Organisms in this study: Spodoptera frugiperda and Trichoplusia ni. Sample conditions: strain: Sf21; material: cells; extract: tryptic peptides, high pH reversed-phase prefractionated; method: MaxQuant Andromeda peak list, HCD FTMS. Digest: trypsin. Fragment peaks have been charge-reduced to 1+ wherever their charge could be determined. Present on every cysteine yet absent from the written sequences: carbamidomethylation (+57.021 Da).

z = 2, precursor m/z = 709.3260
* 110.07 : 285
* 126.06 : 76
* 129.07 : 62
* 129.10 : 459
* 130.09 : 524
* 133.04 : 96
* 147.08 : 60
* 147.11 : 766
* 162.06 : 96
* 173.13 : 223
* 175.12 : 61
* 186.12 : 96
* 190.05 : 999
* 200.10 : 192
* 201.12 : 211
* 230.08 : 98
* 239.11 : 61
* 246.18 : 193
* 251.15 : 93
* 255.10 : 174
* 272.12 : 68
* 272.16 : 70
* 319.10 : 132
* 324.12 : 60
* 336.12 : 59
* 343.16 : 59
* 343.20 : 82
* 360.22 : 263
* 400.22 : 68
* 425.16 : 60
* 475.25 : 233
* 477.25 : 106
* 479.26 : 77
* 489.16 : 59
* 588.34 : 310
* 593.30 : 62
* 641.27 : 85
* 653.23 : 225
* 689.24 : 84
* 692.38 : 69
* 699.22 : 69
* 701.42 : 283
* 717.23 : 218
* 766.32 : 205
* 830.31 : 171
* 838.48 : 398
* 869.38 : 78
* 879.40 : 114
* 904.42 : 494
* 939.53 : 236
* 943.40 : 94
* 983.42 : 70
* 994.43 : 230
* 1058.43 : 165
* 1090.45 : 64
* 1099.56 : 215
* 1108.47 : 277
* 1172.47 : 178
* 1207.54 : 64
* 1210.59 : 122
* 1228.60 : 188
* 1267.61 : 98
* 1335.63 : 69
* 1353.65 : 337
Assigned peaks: {"147.11": "y1 +K", "246.18": "y2 +V", "360.22": "y3 +N", "475.25": "y4 +D", "588.34": "y5 +L", "701.42": "y6 +L", "838.48": "y7 +H", "939.53": "y8 +T", "1099.56": "y9 +C", "1228.60": "y10 +E", "190.05": "b1 +(ac)-M(ox)", "319.10": "b2 +E", "717.23": "b5 +CTH", "830.31": "b6 +L", "943.40": "b7 +L", "1058.43": "b8 +D", "1172.47": "b9 +N", "129.10": "y1-H2O", "130.09": "y1-NH3", "343.20": "y3-NH3", "1210.59": "y10-H2O", "255.10": "b2-CH4SO", "653.23": "b5-CH4SO", "699.22": "b5-H2O", "766.32": "b6-CH4SO", "879.40": "b7-CH4SO", "994.43": "b8-CH4SO", "1108.47": "b9-CH4SO", "1207.54": "b10-CH4SO", "162.06": "a1", "689.24": "a5", "230.08": "int. DN", "239.11": "int. TH", "251.15": "int. HL", "343.16": "int. LDN", "479.26": "int. HLLD", "110.07": "imm(H)", "133.04": "imm(C(cam))"}
Best candidate: (ac)-M(ox)ECTHLLDNVK (prob. 99%)
Modified residues: acetylation on the N-terminus and oxidation on M1 | Precursor error: -0.2 ppm | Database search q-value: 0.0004 | Observed mass: 1416.637 Da | Order taken from the database: none